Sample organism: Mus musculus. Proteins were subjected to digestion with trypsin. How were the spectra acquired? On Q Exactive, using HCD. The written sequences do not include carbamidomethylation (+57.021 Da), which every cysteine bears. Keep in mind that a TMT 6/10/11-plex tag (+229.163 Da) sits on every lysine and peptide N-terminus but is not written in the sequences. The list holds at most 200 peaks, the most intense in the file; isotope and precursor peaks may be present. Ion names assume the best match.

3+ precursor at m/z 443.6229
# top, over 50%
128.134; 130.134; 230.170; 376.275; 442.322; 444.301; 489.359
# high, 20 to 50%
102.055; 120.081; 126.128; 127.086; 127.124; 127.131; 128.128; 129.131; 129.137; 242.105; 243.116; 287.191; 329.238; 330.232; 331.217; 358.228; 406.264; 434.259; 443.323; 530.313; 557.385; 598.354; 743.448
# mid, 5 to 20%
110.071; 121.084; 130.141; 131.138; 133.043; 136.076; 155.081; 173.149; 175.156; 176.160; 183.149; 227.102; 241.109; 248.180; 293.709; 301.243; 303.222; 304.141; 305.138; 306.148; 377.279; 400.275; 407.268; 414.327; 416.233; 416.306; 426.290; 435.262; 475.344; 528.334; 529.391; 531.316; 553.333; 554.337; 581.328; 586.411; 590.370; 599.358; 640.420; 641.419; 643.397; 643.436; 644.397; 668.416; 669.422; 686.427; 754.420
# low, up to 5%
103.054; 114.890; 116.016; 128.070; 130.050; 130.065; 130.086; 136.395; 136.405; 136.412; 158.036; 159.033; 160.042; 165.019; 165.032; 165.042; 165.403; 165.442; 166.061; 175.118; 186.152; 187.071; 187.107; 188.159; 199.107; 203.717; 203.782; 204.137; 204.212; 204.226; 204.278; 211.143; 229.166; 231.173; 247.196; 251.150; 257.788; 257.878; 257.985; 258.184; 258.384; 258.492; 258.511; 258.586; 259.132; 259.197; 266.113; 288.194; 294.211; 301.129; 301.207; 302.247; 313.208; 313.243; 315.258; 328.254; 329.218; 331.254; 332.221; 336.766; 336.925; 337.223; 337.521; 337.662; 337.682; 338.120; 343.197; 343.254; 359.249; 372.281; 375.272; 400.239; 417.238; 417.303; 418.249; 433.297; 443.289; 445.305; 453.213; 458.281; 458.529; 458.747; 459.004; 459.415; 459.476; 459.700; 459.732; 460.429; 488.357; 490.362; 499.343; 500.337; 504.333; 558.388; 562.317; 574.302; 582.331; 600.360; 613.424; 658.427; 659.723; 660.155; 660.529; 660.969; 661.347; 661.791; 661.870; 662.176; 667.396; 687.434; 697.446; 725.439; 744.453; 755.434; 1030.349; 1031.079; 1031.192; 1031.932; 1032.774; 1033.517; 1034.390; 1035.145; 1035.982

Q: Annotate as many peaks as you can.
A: [(376.275, "y1 +K"), (489.359, "y2 +L"), (586.411, "y3 +P"), (293.709, "y3++"), (643.436, "y4 +G"), (331.217, "b1 +T"), (557.385, "b3 +LL"), (686.427, "b4 +E"), (743.448, "b5 +G"), (359.249, "y1-NH3"), (426.290, "b2-H2O"), (668.416, "b4-H2O"), (725.439, "b5-H2O"), (303.222, "a1"), (416.306, "a2"), (529.391, "a3"), (102.055, "Imm-E"), (230.170, "tag ion"), (126.128, "tag reporter"), (127.124, "tag reporter"), (127.131, "tag reporter"), (128.128, "tag reporter"), (128.134, "tag reporter"), (129.131, "tag reporter"), (129.137, "tag reporter"), (130.134, "tag reporter"), (130.141, "tag reporter"), (131.138, "tag reporter"), (231.173, "tag ion isotope"), (294.211, "y3++ isotope"), (332.221, "b1 isotope"), (377.279, "y1 isotope"), (490.362, "y2 isotope"), (558.388, "b3 isotope"), (669.422, "b4-H2O isotope"), (687.434, "b4 isotope"), (744.453, "b5 isotope")]

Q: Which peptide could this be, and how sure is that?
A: TLLEGPLK
Estimated probability: 0.99

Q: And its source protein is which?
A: Latent-transforming growth factor beta-binding protein 2 (Ltbp2, O08999), residues 432 to 439.

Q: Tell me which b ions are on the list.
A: b1, b3, b4 and b5.

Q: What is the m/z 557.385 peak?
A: The ion b3 gives the peak at m/z 557.385; it corresponds to the first 3 residues (TLL), charge 1+.